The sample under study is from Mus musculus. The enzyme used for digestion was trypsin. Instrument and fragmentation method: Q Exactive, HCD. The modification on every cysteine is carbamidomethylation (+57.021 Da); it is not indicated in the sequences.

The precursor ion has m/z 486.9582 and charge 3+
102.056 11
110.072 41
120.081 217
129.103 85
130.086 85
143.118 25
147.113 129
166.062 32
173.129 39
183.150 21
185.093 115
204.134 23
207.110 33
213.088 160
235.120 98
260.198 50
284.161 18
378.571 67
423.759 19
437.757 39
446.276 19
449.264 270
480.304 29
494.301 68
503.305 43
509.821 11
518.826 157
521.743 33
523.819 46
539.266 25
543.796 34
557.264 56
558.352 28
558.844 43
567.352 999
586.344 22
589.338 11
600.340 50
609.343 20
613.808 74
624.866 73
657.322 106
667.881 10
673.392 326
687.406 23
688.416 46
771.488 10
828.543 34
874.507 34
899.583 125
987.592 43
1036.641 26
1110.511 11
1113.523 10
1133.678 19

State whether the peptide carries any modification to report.
No, none to report.

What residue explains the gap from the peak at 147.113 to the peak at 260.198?
Between the peaks lies a gap of 113.085, matching leucine or isoleucine (L/I), for which the residue mass is 113.084.

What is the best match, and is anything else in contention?
IPDPHALRLWLK (0.99)

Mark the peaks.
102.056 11 ?
110.072 41 imm H
120.081 217 ?
129.103 85 y1-H2O
130.086 85 y1-NH3
143.118 25 ?
147.113 129 y1
166.062 32 ?
173.129 39 ?
183.150 21 a2
185.093 115 int. PD-CO
204.134 23 ?
207.110 33 ?
213.088 160 int. PD
235.120 98 int. PH
260.198 50 y2
284.161 18 ?
378.571 67 y9^3+
423.759 19 ?
437.757 39 ?
446.276 19 y3
449.264 270 y11^3+
480.304 29 ?
494.301 68 ?
503.305 43 ?
509.821 11 ?
518.826 157 y8^2+
521.743 33 ?
523.819 46 ?
539.266 25 ?
543.796 34 ?
557.264 56 ?
558.352 28 ?
558.844 43 y9-NH3^2+
567.352 999 y9^2+
586.344 22 ?
589.338 11 ?
600.340 50 b10^2+
609.343 20 ?
613.808 74 ?
624.866 73 y10^2+
657.322 106 ?
667.881 10 ?
673.392 326 y11^2+
687.406 23 ?
688.416 46 ?
771.488 10 ?
828.543 34 y6
874.507 34 ?
899.583 125 y7
987.592 43 ?
1036.641 26 y8
1110.511 11 ?
1113.523 10 ?
1133.678 19 ?